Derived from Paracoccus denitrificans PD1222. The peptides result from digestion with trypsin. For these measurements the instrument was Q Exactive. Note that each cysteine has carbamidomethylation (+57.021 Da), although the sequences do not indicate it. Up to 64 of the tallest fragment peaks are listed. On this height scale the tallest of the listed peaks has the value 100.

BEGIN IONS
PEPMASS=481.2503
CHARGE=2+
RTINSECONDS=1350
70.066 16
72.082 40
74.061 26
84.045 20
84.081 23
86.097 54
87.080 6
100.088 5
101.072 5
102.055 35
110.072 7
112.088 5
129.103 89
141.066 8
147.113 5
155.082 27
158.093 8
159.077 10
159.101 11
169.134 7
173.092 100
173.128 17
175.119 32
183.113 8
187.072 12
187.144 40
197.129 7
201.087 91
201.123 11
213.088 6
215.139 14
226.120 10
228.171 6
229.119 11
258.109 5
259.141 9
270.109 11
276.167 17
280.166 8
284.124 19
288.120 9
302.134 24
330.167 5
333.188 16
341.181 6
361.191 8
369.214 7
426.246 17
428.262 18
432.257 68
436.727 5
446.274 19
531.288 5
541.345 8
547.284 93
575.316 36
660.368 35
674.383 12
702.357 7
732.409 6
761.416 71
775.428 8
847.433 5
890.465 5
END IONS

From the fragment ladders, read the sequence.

The uncharged mass of the precursor at m/z 481.2503 (2+) is 960.486 Da.

y ions, from the C-terminus, starting at water plus a proton (19.018):
y1 175.119: +156.101 = R
y2 276.167: +101.048 = T
y? 432.257: +156.090 = possibly R, or G + V
y? 547.284: +115.027 = D
y? 660.368: +113.084 = L/I
y? 761.416: +101.048 = T
y? 890.465: +129.049 = E
Step from the final y ion to the whole peptide (MH+): 71.03 = A

b-ion series, N-terminus onward, starting at 1.007 (a proton):
b2 201.087: +200.080 = possibly A + E
b3 302.134: +101.047 = T

Partial sequence: AETLD<gap 156.090>TR. Read L as L or I.

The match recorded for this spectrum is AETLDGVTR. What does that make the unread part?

- GV: calculated 156.090, observed 156.090
The whole peptide comes to 960.488 Da, against 960.486 measured.

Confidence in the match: high
Annotation: 173.092 is a2+, 547.284 is y5+, 201.087 is b2+, 761.416 is y7+, 432.257 is y4+, 86.097 is immonium L/I, 72.082 is immonium V, 187.144 is TL-CO internal, 102.055 is immonium E, 660.368 is y6+, 175.119 is y1+, 74.061 is immonium T, 302.134 is b3+, 84.045 is immonium E-H2O, 284.124 is b3-H2O+, 173.128 is VT-CO internal, 276.167 is y2+, 215.139 is TL internal, 229.119 is LD internal, 201.123 is VT internal, 259.141 is y2-NH3+, 183.113 is VT-H2O internal, 158.093 is y1-NH3+, 197.129 is TL-H2O internal, 112.088 is immonium R-NH3, 330.167 is TLD internal, 890.465 is y8+, 436.727 is y8-H2O++